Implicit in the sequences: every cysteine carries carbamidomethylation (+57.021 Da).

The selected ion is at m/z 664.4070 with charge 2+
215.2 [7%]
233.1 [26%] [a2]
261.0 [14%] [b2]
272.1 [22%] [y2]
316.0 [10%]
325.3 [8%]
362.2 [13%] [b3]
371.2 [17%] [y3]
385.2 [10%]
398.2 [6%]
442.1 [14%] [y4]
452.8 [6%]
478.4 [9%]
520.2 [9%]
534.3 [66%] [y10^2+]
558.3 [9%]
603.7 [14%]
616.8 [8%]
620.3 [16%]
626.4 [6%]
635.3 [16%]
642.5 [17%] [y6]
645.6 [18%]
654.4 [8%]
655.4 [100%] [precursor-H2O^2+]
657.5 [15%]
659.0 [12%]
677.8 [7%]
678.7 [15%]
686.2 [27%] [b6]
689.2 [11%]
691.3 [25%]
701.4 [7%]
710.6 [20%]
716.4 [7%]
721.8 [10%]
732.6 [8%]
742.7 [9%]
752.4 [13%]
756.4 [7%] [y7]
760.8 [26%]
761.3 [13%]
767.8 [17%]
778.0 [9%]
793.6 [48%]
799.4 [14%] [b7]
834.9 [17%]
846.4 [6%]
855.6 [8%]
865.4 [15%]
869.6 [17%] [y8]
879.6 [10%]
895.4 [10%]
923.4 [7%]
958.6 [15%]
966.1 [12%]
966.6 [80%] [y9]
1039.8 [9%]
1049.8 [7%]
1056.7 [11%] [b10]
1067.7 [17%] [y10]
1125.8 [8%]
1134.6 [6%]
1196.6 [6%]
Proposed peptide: FITPINLSAVPR (very high, 99%)
Modifications: none | Chemical formula: C62H102N16O16 | Theoretical neutral mass: 1326.7660 Da | Precursor error: +25.2 ppm | Share of listed intensity explained: 45% | Bond coverage: 9 of 11 | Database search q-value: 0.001 | Observed mass: 1326.799 Da | Residues the ladder does not order: F1-I2, P11-R12

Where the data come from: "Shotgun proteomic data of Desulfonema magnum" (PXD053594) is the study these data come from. Species: Desulfonema magnum str. Montpellier. Recorded for this sample: material: cells; medium: fumarate; extract: whole-cell lysate, in-solution tryptic digest (shotgun). For digestion, trypsin was used. Instrument for these spectra: Bruker Daltonics amaZon series. Fragment masses are of low resolution, good to about 0.5 m/z.